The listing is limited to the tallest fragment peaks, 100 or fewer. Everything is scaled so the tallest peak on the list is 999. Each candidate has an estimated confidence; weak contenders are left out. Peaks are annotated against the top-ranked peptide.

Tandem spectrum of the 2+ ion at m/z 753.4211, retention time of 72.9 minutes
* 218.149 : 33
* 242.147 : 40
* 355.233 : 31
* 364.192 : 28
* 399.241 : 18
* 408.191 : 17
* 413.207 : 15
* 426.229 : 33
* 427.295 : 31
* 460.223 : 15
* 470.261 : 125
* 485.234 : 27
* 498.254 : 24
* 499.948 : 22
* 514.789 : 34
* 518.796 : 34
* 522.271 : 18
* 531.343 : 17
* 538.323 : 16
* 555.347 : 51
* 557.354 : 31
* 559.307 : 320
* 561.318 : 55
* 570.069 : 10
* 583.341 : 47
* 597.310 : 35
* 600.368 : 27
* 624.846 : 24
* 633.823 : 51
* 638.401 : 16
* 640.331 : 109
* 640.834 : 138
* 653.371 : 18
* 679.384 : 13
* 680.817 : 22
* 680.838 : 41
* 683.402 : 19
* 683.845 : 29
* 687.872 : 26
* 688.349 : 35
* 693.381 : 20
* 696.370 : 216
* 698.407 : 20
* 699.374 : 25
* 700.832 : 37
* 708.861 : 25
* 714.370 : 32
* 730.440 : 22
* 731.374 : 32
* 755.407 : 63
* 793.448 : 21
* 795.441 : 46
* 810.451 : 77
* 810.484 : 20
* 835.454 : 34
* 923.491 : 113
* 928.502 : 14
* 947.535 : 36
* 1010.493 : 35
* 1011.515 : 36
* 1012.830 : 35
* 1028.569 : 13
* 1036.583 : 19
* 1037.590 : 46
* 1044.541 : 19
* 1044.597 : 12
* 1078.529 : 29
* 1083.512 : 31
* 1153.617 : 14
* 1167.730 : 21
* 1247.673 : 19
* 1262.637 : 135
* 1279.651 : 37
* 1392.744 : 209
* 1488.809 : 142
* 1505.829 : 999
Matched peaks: 355.233 is b3; 470.261 is b4; 485.234 is int QDIQ; 518.796 is y9 2+; 555.347 is a5; 559.307 is y5; 583.341 is b5; 640.331 is y11 2+; 640.834 is y11 2+ isotope; 687.872 is y12-H2O 2+; 693.381 is b6-H2O; 696.370 is y6; 793.448 is b7-NH3; 795.441 is y7; 810.484 is b7; 923.491 is y8; 947.535 is b8; 1036.583 is y9; 1044.597 is b9; 1262.637 is y11-NH3; 1279.651 is y11; 1392.744 is y12; 1505.829 is precursor
Suggested sequence: ILQDIQVHPVTDK, probability 99%
Precursor mass error: +1.8 ppm | Share of listed intensity explained: 63% | Cleavages seen: 9 of 12 | Protein: Large ribosomal subunit protein bL25 (rplY, A5FKV4) | Neutral mass: 1504.828 Da | Cleavage: one end was not made by the enzyme | Stretches of unproven order: V10-K13

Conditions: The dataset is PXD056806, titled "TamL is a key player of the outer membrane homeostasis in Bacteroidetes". The sample was sourced from Flavobacterium johnsoniae. Protease: trypsin. Source instrument: timsTOF Pro.